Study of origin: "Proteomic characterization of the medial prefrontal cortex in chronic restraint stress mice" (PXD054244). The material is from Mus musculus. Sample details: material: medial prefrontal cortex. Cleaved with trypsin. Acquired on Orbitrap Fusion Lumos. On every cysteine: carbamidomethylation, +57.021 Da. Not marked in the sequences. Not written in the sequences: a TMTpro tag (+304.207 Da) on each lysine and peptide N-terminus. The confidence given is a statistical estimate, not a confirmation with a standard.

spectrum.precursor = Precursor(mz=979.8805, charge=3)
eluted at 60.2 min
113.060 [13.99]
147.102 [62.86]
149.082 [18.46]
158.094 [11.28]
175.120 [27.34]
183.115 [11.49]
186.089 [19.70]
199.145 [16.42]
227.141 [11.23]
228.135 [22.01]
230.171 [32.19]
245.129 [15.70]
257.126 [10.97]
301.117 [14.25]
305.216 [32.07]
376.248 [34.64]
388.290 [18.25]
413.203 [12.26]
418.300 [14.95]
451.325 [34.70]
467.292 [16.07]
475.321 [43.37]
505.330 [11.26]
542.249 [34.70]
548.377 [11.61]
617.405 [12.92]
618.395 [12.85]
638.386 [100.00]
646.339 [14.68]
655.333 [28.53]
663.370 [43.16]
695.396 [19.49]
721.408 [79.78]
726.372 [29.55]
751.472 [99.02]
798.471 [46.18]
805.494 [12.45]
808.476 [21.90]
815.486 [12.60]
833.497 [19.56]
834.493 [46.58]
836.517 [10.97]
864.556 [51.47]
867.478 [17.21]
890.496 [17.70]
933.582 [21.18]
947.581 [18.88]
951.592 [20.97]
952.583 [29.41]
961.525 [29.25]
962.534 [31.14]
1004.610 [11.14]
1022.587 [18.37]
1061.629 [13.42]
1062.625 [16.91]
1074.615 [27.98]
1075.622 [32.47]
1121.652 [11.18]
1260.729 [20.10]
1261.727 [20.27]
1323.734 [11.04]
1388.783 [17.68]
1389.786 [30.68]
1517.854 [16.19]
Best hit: AVYLLSAGQDVQGASVIANLPFLMR
Match confidence: very high, 99%
Mods: only the fixed ones | Formula: C127[13C]7H218N32[15N]2O37S | Theoretical neutral mass: 2936.6118 Da | Precursor mass error: +2.7 ppm | Cleavages seen: 13 of 24 | From protein: Serine/threonine-protein phosphatase 4 regulatory subunit 4 (Ppp4r4, Q8C0Y0) | Protein positions: 61-85 | Stretches of unproven order: A7-Q12, G13-A14, S15-V16, N19-L20, P21-M24
Labelled peaks:
113.060 [13.99] [unassigned]
147.102 [62.86] [unassigned]
149.082 [18.46] [unassigned]
158.094 [11.28] [y1-NH3]
175.120 [27.34] [y1]
183.115 [11.49] [unassigned]
186.089 [19.70] [unassigned]
199.145 [16.42] [unassigned]
227.141 [11.23] [unassigned]
228.135 [22.01] [unassigned]
230.171 [32.19] [unassigned]
245.129 [15.70] [unassigned]
257.126 [10.97] [internal-AGQ]
301.117 [14.25] [internal-GQD]
305.216 [32.07] [cleaved tag]
376.248 [34.64] [b1]
388.290 [18.25] [unassigned]
413.203 [12.26] [unassigned]
418.300 [14.95] [unassigned]
451.325 [34.70] [unassigned]
467.292 [16.07] [unassigned]
475.321 [43.37] [b2]
505.330 [11.26] [unassigned]
542.249 [34.70] [unassigned]
548.377 [11.61] [unassigned]
617.405 [12.92] [unassigned]
618.395 [12.85] [unassigned]
638.386 [100.00] [b3]
646.339 [14.68] [y5-NH3]
655.333 [28.53] [unassigned]
663.370 [43.16] [y5]
695.396 [19.49] [unassigned]
721.408 [79.78] [unassigned]
726.372 [29.55] [unassigned]
751.472 [99.02] [b4]
798.471 [46.18] [unassigned]
805.494 [12.45] [unassigned]
808.476 [21.90] [unassigned]
815.486 [12.60] [unassigned]
833.497 [19.56] [unassigned]
834.493 [46.58] [unassigned]
836.517 [10.97] [unassigned]
864.556 [51.47] [b5]
867.478 [17.21] [unassigned]
890.496 [17.70] [y7]
933.582 [21.18] [b6-H2O]
947.581 [18.88] [unassigned]
951.592 [20.97] [b6]
952.583 [29.41] [unassigned]
961.525 [29.25] [y8]
962.534 [31.14] [y8 13C]
1004.610 [11.14] [b7-H2O]
1022.587 [18.37] [unassigned]
1061.629 [13.42] [b8-H2O]
1062.625 [16.91] [b8-H2O 13C]
1074.615 [27.98] [y9]
1075.622 [32.47] [y9 13C]
1121.652 [11.18] [unassigned]
1260.729 [20.10] [y11]
1261.727 [20.27] [y11 13C]
1323.734 [11.04] [unassigned]
1388.783 [17.68] [y13]
1389.786 [30.68] [unassigned]
1517.854 [16.19] [unassigned]
Probably co-isolated: SITDIINIGIGGSDLGPLMVTEALKPYSK (4+), giving y1 451.325, b2 505.330, b4 721.408, y4 798.471, b5 834.493, b6 947.581